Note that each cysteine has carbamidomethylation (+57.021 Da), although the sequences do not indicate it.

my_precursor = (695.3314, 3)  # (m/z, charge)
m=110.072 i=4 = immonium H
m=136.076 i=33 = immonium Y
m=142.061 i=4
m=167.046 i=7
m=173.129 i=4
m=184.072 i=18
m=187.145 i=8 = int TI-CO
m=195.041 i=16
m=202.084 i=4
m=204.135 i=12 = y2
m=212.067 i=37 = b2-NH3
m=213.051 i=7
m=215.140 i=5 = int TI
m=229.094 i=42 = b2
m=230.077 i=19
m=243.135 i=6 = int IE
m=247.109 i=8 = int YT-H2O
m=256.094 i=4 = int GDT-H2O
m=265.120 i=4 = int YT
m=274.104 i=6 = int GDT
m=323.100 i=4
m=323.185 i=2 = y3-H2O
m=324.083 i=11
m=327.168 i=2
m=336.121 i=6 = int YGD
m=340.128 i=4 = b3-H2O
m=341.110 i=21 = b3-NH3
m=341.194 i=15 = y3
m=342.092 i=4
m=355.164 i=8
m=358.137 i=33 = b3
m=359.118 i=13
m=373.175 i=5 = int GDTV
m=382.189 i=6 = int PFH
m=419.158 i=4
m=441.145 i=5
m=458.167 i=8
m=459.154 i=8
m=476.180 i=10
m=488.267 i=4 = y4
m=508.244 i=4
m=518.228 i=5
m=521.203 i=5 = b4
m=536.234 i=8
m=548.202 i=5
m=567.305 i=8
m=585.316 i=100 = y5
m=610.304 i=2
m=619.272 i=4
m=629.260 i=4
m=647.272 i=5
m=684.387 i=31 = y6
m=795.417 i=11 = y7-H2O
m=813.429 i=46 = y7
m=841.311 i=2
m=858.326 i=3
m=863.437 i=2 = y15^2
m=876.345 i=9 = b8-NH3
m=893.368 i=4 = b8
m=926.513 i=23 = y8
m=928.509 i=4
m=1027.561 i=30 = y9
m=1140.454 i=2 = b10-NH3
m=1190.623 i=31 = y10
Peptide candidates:
#1 NNEYGDTVYTIEVPFHGK with an M+1 precursor [90%]
Calculated mass: 2081.9694 Da
Backbone bonds with an ion: 12 of 17
Protein: StAR-related lipid transfer protein 3 (STARD3, Q14849)
Protein positions: 264-281
Protein's organism: Homo sapiens
Order taken from the database: G5-V8, G17-K18

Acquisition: Biological source: Homo sapiens. The protease used was trypsin. Fragmented by HCD.